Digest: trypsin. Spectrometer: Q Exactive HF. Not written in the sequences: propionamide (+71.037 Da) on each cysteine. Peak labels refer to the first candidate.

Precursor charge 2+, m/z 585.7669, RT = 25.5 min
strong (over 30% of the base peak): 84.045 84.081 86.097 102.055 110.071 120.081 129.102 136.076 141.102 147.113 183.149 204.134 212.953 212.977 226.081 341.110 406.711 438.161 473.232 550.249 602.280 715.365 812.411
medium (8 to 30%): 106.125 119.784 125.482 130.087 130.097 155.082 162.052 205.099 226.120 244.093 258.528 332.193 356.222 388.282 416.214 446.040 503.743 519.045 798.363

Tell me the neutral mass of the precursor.
1169.519 Da, obtained as 2 × (m/z − 1.00728).

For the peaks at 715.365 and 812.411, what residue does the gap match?
Delta = 97.046; match: proline (P) (residue mass 97.053).

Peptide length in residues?
Residues: 11.

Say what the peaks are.
147.11 y1 +K; 204.13 y2 +G; 416.21 y4 +PD; 473.23 y5 +G; 602.28 y6 +E; 715.37 y7 +I; 812.41 y8 +P; 406.71 y8(2+); 244.09 b2 +EN; 129.10 y1-H2O; 130.09 y1-NH3; 226.08 b2-H2O; 341.11 b3-H2O; 438.16 b4-H2O; 102.06 a1; 155.08 internal GP; 84.05 immonium E-H2O; 84.08 immonium K-NH3; 86.10 immonium L/I

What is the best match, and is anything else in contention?
ENDPIEGPDGK (0.99)